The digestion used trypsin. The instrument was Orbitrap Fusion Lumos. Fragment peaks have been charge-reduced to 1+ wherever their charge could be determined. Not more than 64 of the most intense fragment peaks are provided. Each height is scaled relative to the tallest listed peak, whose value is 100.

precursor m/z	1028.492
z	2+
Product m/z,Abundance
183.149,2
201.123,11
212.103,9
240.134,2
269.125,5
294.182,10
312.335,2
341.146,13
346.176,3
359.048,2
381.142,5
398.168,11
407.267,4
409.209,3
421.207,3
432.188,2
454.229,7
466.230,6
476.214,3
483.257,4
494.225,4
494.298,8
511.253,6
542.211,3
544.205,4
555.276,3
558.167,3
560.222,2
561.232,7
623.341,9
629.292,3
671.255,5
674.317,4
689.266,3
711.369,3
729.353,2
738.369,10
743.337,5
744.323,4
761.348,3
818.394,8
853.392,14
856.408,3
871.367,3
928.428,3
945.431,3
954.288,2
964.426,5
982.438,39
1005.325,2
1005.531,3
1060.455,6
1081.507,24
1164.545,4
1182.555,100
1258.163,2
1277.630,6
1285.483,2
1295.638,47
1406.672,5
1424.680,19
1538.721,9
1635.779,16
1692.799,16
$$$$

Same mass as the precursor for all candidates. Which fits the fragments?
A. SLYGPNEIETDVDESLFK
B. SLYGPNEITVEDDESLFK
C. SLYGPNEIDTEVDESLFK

Candidate B.

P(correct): 99%
Assignments: 201.123 [b2], 212.103 [internal-PN], 269.125 [internal-GPN], 294.182 [y2], 341.146 [internal-PNE], 346.176 [b3-H2O], 398.168 [internal-GPNE], 407.267 [y3], 421.207 [b4], 432.188 [internal-YGPN], 454.229 [internal-PNEI], 494.298 [y4], 555.276 [internal-PNEIT], 623.341 [y5], 738.369 [y6], 743.337 [b7-H2O], 744.323 [b7-NH3], 761.348 [b7], 818.394 [y14++], 853.392 [y7], 928.428 [y16++], 964.426 [y8-H2O], 982.438 [y8], 1081.507 [y9], 1164.545 [y10-H2O], 1182.555 [y10], 1277.630 [y11-H2O], 1295.638 [y11], 1406.672 [y12-H2O], 1424.680 [y12], 1538.721 [y13], 1635.779 [y14], 1692.799 [y15]